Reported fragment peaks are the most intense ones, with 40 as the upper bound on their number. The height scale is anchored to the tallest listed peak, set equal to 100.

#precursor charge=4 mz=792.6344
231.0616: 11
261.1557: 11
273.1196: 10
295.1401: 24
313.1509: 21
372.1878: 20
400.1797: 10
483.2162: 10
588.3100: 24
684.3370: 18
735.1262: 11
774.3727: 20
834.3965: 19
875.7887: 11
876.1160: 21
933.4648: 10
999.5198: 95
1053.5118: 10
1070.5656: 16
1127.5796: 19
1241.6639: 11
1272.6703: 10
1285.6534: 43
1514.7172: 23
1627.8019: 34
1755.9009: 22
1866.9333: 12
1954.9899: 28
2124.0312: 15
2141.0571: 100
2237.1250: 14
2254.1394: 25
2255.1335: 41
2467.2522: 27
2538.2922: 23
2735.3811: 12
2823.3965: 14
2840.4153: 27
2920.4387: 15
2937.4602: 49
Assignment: DDPSQSANVLGEAQKLNDSQAPKADAQQNK, 99%
Mods: none
Molecular formula: C129H211N41O52
Monoisotopic mass: 3166.5127 Da
Bond coverage: 16 of 29
Organism: Staphylococcus aureus
Fragment matches:
b2: 231.0616
y2: 261.1557
int. SAN: 273.1196
int. PSQ-18: 295.1401
int. PSQ: 313.1509
y3-17: 372.1878
int. PSQS: 400.1797
y5: 588.3100
y28^4+: 735.1262
y7: 774.3727
y9: 999.5198
y10: 1070.5656
y21^2+: 1127.5796
y12: 1285.6534
y14: 1514.7172
y15: 1627.8019
y16: 1755.9009
y17-17: 1866.9333
y18: 1954.9899
y20-17: 2124.0312
y20: 2141.0571
y21-17: 2237.1250
y21: 2254.1394
y21 13C: 2255.1335
y23: 2467.2522
y24: 2538.2922
y26-18: 2735.3811
y27-17: 2823.3965
y27: 2840.4153
y28-17: 2920.4387
y28: 2937.4602

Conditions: Organism of origin: Saccharomyces cerevisiae. Sample details: material: cell lysate; extract: GFP-Trap immunoprecipitate. The peptides come from proteins digested with trypsin. The instrument in this experiment was Q Exactive HF. The software merged each recognised isotope cluster into one peak at charge 1.